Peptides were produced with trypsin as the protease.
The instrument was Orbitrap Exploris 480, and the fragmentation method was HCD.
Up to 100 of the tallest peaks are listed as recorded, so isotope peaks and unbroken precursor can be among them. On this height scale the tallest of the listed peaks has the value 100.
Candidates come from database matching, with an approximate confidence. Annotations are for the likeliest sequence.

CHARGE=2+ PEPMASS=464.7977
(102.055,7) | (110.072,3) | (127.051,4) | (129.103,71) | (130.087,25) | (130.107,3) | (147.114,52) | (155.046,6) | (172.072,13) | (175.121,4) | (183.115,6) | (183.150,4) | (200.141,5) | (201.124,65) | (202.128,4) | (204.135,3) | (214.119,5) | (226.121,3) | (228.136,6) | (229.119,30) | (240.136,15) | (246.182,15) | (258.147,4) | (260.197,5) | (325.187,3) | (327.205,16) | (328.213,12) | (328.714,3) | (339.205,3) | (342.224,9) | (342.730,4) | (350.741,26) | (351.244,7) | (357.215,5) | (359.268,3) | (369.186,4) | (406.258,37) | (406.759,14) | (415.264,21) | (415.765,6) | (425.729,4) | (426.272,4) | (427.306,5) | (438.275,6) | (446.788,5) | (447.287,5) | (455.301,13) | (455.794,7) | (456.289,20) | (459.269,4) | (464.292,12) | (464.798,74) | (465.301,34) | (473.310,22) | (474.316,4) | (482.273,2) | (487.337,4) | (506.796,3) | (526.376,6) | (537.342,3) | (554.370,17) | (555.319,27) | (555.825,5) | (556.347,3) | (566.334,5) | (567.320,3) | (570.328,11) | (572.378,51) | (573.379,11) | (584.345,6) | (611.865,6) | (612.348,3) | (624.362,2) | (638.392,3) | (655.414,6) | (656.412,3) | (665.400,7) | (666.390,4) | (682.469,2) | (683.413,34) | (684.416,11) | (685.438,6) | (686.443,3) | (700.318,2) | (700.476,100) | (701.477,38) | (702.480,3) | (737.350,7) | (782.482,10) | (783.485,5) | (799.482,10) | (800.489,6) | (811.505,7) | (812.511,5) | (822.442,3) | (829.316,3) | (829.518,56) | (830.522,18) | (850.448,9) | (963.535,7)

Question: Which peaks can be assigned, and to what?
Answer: y1 = 147.114 | y2 = 246.182 | y3 = 359.268 | y4 = 473.310 | y5 = 572.378 | y6 = 700.476 | y6(2+) = 350.741 | y7 = 829.518 | y7(2+) = 415.264 | b2 = 229.119 | b3 = 357.215 | b4 = 456.289 | b5 = 570.328 | b6 = 683.413 | b7 = 782.482 | y1-H2O = 129.103 | y1-NH3 = 130.087 | y4-H2O = 455.301 | y6-NH3(2+) = 342.224 | y7-H2O = 811.505 | y7-H2O(2+) = 406.258 | b3-H2O = 339.205 | b4-H2O = 438.275 | b6-H2O = 665.400 | b6-NH3 = 666.390 | a2 = 201.124 | a6 = 655.414 | precursor-H2O(2+) = 455.794 | precursor(2+) = 464.798 | internal NI-CO = 200.141 | internal VN = 214.119 | internal NI = 228.136 | internal EK-H2O = 240.136 | internal EK = 258.147 | internal VNI = 327.205 | internal VNIV = 426.272 | imm. E = 102.055 | y1-H2O iso1 = 130.107 | a2 iso1 = 202.128 | y6(2+) iso1 = 351.244 | y7-H2O(2+) iso1 = 406.759 | y7(2+) iso1 = 415.765 | precursor(2+) iso1 = 465.301 | y4 iso1 = 474.316 | y5 iso1 = 573.379 | a6 iso1 = 656.412 | b6 iso1 = 684.416 | y6 iso1 = 701.477 | y6 iso2 = 702.480 | b7 iso1 = 783.485 | y7-H2O iso1 = 812.511 | y7 iso1 = 830.522

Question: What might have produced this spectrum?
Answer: {"VEKVNIVK": "99%"}

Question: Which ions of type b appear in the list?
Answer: b2, b3, b4, b5, b6 and b7.

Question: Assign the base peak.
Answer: m/z 700.476 = y6; the last 6 residues (KVNIVK), charge 1+.

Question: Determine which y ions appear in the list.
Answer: y1, y2, y3, y4, y5, y6 and y7.